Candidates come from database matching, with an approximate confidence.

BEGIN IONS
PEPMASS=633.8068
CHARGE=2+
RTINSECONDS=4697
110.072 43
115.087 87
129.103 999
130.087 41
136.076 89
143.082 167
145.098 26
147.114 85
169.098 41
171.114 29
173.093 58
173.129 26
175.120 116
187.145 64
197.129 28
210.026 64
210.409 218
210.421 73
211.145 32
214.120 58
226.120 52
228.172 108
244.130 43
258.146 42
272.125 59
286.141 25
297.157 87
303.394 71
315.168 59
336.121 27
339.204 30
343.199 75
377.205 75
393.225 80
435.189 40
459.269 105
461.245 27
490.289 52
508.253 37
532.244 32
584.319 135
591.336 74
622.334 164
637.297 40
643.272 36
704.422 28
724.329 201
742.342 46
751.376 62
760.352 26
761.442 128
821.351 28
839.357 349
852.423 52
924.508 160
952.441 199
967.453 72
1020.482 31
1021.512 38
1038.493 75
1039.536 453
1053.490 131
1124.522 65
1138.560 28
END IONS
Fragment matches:
| m/z | ion |
|---|---|
| 175.120 | y1 |
| 393.225 | y3 |
| 508.253 | y4 |
| 637.297 | y5 |
| 724.329 | y6 |
| 839.357 | y7 |
| 952.441 | y8 |
| 1053.490 | y9 |
| 1124.522 | y10 |
| 143.082 | b2 |
| 214.120 | b3 |
| 315.168 | b4 |
| 821.351 | y7-H2O |
| 297.157 | b4-H2O |
| 115.087 | a2 |
| 226.120 | int. AAT-H2O |
| 244.130 | int. AAT |
Likeliest peptide: AAATLDSEDFAR, 0.99
Chemical formula: C53H83N15O21
Mass error: +8.1 ppm
Intensity explained: 30%
Bonds covered: 9 of 11
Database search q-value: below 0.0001
Protein match: Acyl-coenzyme A oxidase (Dmel\CG4586, Q9W3U0)
Protein positions: 12-23
Species: Drosophila melanogaster
Order not shown by the fragments: F10-A11
Probably mixed in: VKDYGLTLTEK, 2+, precursor 633.85. Ions: y1 147.114, b2 228.172, b3 343.199, y3 377.205, y4 490.289, y5 591.336, y6 704.422, y7 761.442, y8 924.508, y9 1039.536

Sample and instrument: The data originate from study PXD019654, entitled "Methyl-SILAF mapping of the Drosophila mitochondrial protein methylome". organism=Drosophila melanogaster. Digestion enzyme: trypsin. Peptides were fragmented with HCD.